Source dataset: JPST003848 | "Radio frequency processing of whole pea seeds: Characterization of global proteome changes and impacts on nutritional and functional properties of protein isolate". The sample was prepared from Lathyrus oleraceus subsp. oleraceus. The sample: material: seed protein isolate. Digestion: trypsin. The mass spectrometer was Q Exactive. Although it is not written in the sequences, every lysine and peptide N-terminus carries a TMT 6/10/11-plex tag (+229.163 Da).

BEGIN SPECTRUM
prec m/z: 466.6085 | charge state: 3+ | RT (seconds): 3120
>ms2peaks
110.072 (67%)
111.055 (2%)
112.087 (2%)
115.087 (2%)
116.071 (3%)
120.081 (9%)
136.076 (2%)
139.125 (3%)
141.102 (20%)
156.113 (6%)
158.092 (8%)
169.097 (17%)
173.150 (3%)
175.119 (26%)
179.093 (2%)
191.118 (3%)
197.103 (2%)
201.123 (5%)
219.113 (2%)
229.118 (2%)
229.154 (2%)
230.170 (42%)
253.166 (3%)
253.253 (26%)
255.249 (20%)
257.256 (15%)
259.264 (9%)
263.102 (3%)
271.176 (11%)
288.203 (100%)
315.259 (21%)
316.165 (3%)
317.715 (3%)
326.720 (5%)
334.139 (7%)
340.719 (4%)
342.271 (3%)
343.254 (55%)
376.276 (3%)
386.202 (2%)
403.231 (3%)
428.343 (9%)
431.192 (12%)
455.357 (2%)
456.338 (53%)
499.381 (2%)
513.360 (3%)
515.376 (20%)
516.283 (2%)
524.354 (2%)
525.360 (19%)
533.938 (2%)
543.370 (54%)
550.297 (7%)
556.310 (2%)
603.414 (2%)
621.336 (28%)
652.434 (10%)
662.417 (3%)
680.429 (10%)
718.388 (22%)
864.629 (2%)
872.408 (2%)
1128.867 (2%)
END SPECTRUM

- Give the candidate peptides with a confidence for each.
  LLSHPAFDLR, probability 0.99

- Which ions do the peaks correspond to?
  175.119	y1 +R
288.203	y2 +L
403.231	y3 +D
550.297	y4 +F
621.336	y5 +A
718.388	y6 +P
343.254	b1 +L
456.338	b2 +L
543.370	b3 +S
680.429	b4 +H
340.719	b4^2
158.092	y1-17
271.176	y2-17
386.202	y3-17
525.360	b3-18
662.417	b4-18
315.259	a1
428.343	a2
515.376	a3
652.434	a4
141.102	internal-PA-28
169.097	internal-PA
191.118	internal-AF-28
201.123	internal-LS
219.113	internal-AF
229.118	internal-DL
263.102	internal-FD
316.165	internal-PAF
334.139	internal-AFD
431.192	internal-PAFD
110.072	imm H
112.087	imm R-17
120.081	imm F
230.170	tag ion

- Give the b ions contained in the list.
  b1, b2, b3 and b4.

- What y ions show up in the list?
  y1, y2, y3, y4, y5 and y6.

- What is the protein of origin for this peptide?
  Puromycin-sensitive aminopeptidase (KIW84_070865, A0A9D4ZV57, Pisum sativum), residues 879 to 888.

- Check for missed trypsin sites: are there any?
  None present.